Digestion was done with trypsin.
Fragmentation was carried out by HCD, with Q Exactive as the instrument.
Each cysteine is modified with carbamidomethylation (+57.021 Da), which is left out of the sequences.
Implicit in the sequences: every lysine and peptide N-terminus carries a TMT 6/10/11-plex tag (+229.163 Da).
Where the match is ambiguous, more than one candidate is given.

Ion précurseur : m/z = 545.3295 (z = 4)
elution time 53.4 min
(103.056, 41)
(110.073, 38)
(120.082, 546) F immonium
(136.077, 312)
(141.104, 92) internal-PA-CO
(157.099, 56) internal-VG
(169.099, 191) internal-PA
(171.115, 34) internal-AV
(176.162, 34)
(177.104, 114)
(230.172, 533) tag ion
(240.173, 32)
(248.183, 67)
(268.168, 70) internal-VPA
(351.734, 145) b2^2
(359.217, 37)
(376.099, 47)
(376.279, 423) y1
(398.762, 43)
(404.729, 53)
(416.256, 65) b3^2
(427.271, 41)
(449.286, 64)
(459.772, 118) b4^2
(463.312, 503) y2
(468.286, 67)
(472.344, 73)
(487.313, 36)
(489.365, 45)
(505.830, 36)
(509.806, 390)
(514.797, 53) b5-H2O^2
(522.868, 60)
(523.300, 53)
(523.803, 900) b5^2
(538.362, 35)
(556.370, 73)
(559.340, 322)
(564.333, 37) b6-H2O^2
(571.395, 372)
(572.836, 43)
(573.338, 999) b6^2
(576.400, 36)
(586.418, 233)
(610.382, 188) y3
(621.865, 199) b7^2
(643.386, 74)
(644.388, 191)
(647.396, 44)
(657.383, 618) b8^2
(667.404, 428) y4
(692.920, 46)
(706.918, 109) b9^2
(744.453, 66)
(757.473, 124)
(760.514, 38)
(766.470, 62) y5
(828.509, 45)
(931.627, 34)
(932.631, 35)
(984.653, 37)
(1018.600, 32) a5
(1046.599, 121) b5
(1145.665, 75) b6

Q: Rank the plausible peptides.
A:
* KDESQVPAVVGFSK, firm, 99%

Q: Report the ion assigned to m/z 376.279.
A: At m/z 376.279: y1, corresponding to the last residue (K), charge 1+.

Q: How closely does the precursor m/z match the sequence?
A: We calculate m/z 545.3239, so the error is +10.3 ppm.

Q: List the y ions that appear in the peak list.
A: y1, y2, y3, y4 and y5.

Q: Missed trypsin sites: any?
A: Cleavage did not occur after K1; the total is 1.